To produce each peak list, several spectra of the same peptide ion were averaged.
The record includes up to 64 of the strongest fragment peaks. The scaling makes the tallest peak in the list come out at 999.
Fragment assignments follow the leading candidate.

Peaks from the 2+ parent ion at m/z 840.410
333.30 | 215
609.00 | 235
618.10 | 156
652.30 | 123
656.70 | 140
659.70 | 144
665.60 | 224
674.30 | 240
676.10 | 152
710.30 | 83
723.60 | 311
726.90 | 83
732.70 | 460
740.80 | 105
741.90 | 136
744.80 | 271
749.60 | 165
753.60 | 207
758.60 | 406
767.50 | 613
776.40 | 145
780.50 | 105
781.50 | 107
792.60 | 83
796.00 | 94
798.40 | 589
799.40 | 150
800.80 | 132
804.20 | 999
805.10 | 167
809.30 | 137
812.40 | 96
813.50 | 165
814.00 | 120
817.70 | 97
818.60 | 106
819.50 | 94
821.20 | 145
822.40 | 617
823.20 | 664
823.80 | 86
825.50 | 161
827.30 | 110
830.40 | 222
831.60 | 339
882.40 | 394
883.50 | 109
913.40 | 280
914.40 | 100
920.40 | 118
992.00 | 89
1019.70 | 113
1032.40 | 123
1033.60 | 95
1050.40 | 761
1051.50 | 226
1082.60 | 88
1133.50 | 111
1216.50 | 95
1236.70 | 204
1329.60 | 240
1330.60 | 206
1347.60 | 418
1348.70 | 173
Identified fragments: 333.30 [y2], 676.10 [y11^2+], 732.70 [y12^2+], 767.50 [b7 or b13^2+], 780.50 [y6-H2O], 798.40 [y6], 799.40 [y6 M+1], 831.60 [precursor-H2O^2+], 882.40 [b8], 883.50 [b8 M+1], 913.40 [y7], 914.40 [y7 M+1], 1050.40 [y8], 1051.50 [y8 M+1], 1133.50 [b10], 1216.50 [b11-H2O], 1236.70 [y10], 1329.60 [b12-H2O], 1347.60 [b12], 1348.70 [b12 M+1]
Peptide: SELNSVHDHNTIWK, almost certain, 99%
Formula: C73H110N22O24 | Theoretical neutral mass: 1678.8063 Da | Explained intensity: 41% | Bond coverage: 8 of 13 | Species: Rattus norvegicus

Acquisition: The origin of the sample is Rattus norvegicus. Fragmentation = CID. Expect fragment mass errors of up to 0.5 m/z.